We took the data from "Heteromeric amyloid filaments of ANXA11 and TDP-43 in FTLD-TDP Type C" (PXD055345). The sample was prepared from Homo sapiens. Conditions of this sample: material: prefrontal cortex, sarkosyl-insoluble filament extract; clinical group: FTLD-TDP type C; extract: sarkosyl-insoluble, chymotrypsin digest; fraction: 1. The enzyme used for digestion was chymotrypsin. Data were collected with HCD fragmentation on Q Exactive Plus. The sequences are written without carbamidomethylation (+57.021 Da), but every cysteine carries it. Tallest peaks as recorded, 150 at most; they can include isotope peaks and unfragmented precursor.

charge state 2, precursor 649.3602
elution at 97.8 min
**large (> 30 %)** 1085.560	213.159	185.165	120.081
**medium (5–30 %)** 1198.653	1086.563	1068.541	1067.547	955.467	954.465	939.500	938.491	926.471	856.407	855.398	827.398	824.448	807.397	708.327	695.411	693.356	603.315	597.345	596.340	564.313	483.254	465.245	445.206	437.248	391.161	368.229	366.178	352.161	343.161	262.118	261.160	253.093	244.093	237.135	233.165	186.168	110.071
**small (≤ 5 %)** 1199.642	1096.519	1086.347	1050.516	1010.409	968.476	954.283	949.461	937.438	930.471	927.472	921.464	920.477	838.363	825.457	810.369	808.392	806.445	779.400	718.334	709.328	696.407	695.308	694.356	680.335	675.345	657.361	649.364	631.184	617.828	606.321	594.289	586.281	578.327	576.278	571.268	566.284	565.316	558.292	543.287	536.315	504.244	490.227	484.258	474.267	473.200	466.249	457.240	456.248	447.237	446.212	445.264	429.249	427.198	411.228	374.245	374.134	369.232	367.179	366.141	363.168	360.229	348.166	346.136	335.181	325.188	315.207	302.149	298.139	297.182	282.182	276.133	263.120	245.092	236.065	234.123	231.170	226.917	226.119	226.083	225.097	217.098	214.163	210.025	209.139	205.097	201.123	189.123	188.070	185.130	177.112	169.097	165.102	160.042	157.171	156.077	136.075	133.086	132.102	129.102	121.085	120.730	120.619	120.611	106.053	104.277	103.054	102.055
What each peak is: 185.165 (a2), 213.159 (b2), 120.081 (imm(F)), 1085.560 (y9), 596.340 (y5), 938.491 (y8), 465.245 (y4-H2O), 368.229 (y3), 483.254 (y4), 695.411 (y6), 1086.563 (y9 isotope), 261.160 (int(LF)), 824.448 (y7), 262.118 (int(FN)), 233.165 (int(LF-CO)), 110.071 (imm(H)), 366.178 (int(LDH)), 352.161 (int(DHV)), 253.093 (int(DH)), 391.161 (int(FNE)), 939.500 (y8 isotope), 237.135 (int(HV)), 1068.541 (y9-NH3), 244.093 (int(NE)), 343.161 (int(NEV)), 186.168 (a2 isotope), 1198.653 (y10), 1067.547 (b9), 603.315 (b5), 597.345 (y5 isotope), 921.464 (y8-NH3), 825.457 (y7 isotope), 806.445 (y7-H2O), 360.229 (b3), 490.227 (int(FNEV)), 214.163 (b2 isotope), 234.123 (int(FN-CO)), 504.244 (int(LFNE)), 231.170 (y2), 466.249 (y4-H2O isotope), 209.139 (int(HV-CO)), 457.240 (b4-NH3), 132.102 (y1), 586.281 (b5-NH3), 578.327 (y5-H2O), 649.364 (p^2+), 369.232 (y3 isotope), 543.287 (y9^2+), 484.258 (y4 isotope), 226.083 (int(NE-H2O)), 225.097 (int(DH-CO)), 1050.516 (b9-NH3), 367.179 (int(LDH) isotope), 456.248 (int(NEVL)), 920.477 (y8-H2O), 474.267 (b4), 102.055 (imm(E)), 263.120 (int(FN) isotope)
Putative IDs:
#1 VLFNEVLDHVL (confidence 0.99)
Formula: C61H96N14O17; Precursor error: -1.5 ppm; Intensity explained: 69%; Bond coverage: 10 of 10; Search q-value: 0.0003; Source protein: Cytoplasmic dynein 1 heavy chain 1 (DYNC1H1, Q14204); Location: 2910-2920; Organism: Homo sapiens